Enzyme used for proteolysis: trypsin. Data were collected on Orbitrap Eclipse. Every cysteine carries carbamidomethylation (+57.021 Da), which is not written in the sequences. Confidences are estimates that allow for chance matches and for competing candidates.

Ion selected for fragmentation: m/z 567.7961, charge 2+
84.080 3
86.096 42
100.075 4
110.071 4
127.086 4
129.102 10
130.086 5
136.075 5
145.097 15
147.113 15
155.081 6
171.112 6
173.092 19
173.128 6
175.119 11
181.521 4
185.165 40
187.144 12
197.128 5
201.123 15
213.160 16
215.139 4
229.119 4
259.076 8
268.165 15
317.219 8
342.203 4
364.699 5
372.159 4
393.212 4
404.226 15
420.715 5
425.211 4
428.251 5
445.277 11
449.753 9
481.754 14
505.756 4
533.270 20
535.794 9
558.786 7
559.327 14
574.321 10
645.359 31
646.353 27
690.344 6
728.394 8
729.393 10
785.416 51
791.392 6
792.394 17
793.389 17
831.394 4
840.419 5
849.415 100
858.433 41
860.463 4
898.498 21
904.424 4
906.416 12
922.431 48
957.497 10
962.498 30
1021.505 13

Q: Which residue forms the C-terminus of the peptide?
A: Arginine (R).

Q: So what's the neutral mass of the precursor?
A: With 1.00728 as the proton mass, (m/z − 1.00728) × 2 = 1133.578 Da.

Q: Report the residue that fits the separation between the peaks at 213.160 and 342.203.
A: Spacing 129.043 -> glutamate (E), residue mass 129.043.

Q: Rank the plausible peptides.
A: IVEM[Oxidation]LETQR
Conf.: very strong, 99%
Close rivals: none in contention

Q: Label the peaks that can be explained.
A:
mz,ion
86.096,imm(L/I)
175.119,y1
185.165,a2
213.160,b2
342.203,b3
404.226,y3
533.270,y4
535.794,p-CH4SO++
558.786,p-H2O++
646.353,y5
729.393,y6-CH4SO
793.389,y6
858.433,y7-CH4SO
904.424,y7-H2O
922.431,y7
957.497,y8-CH4SO
1021.505,y8

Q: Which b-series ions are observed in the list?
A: b2 and b3.

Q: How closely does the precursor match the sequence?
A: Calculated m/z: 567.7948; error: +2.3 ppm.